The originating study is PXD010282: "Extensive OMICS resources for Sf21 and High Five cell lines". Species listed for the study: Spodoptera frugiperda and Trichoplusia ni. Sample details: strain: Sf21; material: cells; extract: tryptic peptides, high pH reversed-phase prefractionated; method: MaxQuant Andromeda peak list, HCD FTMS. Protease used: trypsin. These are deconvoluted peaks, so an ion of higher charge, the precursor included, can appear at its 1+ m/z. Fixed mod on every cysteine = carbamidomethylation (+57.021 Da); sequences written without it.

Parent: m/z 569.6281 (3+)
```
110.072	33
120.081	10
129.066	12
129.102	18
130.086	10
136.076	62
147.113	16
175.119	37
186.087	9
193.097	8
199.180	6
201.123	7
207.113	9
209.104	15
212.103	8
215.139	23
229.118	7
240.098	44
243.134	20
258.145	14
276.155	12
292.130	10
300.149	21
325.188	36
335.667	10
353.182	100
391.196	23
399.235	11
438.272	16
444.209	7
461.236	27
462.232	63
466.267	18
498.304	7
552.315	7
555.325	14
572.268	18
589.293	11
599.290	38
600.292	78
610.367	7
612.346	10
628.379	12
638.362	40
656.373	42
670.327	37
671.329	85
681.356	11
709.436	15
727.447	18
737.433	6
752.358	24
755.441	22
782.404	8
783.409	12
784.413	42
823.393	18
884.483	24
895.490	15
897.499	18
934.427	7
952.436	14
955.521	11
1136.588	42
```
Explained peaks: {"y1-H2O": 129.102, "y1-NH3": 130.086, "Imm-Y": 136.076, "y1": 147.113, "y2-H2O": 258.145, "y2": 276.155, "b3": 399.235, "y4-NH3": 444.209, "y4": 461.236, "b4": 498.304, "b5": 555.325, "y5-NH3": 572.268, "y5": 589.293, "a6": 628.379, "b6-H2O": 638.362, "b6": 656.373, "a7": 727.447, "b7-H2O": 737.433, "y6": 752.358, "b7": 755.441, "y7": 823.393, "b8": 884.483, "y8-H2O": 934.427, "y8": 952.436, "b9": 955.521}
Assignment: RIEVGTVEAYQGQEK
Assignment confidence: near certain, 99%
Modified residues: none
Elemental formula: C73H119N21O26
Calculated mass: 1705.8635 Da
Backbone bonds with an ion: 11 of 14
Precursor neutral mass: 1705.862 Da
Order taken from the database: R1-E3, G12-Q13